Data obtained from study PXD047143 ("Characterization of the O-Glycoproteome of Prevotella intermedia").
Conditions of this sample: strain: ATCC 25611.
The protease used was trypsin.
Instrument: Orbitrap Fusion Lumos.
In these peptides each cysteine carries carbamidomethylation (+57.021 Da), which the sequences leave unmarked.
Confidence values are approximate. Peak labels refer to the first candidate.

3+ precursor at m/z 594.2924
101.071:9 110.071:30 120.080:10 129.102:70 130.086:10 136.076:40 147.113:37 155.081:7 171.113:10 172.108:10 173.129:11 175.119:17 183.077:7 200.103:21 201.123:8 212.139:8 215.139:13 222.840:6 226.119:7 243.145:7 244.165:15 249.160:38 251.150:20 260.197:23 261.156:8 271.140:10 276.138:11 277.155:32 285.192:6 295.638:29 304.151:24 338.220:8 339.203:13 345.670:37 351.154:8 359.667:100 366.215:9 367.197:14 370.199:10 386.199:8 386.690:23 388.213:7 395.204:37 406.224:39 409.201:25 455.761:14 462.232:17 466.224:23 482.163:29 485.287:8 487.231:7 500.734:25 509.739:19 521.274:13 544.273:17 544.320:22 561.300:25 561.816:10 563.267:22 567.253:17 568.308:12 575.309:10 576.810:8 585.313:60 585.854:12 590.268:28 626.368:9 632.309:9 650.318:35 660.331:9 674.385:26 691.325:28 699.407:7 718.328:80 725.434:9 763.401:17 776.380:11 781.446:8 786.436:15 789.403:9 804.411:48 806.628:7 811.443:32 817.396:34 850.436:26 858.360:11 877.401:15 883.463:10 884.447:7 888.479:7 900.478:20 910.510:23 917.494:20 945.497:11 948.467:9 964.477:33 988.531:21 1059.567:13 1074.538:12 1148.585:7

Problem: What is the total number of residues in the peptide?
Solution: 15 residues.

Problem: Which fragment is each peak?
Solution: [(101.071, "Imm-Q"), (110.071, "Imm-H"), (251.150, "b2"), (260.197, "y2"), (295.638, "b5^2"), (351.154, "b6-17^2"), (359.667, "b6^2"), (370.199, "b3-18"), (388.213, "b3"), (409.201, "b7^2"), (466.224, "b8^2"), (500.734, "b9-18^2"), (509.739, "b9^2"), (521.274, "y4"), (590.268, "b5"), (632.309, "y5-18"), (650.318, "y5"), (699.407, "y6-64"), (718.328, "b6"), (763.401, "y6"), (786.436, "y7-64"), (789.403, "a7"), (817.396, "b7"), (850.436, "y7"), (900.478, "y8-64"), (964.477, "y8")]

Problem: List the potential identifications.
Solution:
  HLHSDQVNSIENM[+15.9949]KL (prob. 99%)
Probably mixed in: YIVHLVSNNK/2 at m/z 593.83, with y1 147.113, y2 261.156, b2 277.155, y4 462.232, y5 561.300, b5 626.368, y6 674.385, b6 725.434, y7 811.443, y8 910.510